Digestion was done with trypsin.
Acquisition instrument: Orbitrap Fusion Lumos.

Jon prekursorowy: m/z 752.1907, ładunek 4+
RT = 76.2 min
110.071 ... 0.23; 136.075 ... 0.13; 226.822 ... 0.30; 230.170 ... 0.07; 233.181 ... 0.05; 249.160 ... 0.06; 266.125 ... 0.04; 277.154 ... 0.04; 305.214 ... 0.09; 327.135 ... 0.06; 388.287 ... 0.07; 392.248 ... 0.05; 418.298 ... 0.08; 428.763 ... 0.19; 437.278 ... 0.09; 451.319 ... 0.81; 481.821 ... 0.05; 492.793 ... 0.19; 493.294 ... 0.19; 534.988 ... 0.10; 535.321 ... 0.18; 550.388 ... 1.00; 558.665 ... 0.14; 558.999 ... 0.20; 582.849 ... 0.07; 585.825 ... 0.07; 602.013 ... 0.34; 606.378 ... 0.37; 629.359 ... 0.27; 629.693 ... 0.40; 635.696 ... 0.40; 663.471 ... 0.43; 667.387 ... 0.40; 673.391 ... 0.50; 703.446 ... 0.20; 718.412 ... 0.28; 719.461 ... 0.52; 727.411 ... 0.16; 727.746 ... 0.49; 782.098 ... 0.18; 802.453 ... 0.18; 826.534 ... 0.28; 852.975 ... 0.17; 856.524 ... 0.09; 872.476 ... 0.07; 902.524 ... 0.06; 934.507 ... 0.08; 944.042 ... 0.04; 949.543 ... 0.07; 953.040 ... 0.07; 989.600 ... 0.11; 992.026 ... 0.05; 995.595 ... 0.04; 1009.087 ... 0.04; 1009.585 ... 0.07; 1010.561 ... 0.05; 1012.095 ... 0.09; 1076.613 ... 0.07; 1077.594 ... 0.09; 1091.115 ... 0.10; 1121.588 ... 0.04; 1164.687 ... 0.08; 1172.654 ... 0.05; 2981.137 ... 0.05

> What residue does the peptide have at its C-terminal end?
Lysine (K).

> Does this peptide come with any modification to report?
The answer is yes: a TMTpro tag on the N-terminus, a TMTpro tag on K9 and a TMTpro tag on K18.

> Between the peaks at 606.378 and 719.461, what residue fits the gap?
The two peaks differ by 113.083; this matches leucine or isoleucine (L/I), residue mass 113.084.

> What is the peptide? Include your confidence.
[TMTpro]-STLIHQGEK[TMTpro]AETLYYIVK[TMTpro] (near certain)

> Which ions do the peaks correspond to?
- 110.071: imm H
- 136.075: imm Y
- 249.160: LY-CO internal
- 266.125: HQ internal
- 277.154: LY internal
- 305.214: tag ion
- 327.135: YY internal
- 392.248: b1
- 428.763: b5^2
- 451.319: y1
- 492.793: b6^2
- 493.294: b2
- 534.988: b9^3
- 535.321: b9^3 iso1
- 550.388: y2
- 558.665: b10^3
- 558.999: b10^3 iso1
- 585.825: b8^2
- 606.378: b3
- 663.471: y3
- 719.461: b4
- 727.411: b14^3
- 826.534: y4
- 856.524: b5
- 989.600: y5
- 1009.087: b13^2
- 1009.585: b13^2 iso1

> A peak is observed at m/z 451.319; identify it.
m/z 451.319: y1, the last residue (K), charge 1+.

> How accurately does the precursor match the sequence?
The theoretical value, m/z 752.1927, yields a relative error of -2.7 ppm.

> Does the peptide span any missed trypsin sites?
After K9; 1 in total.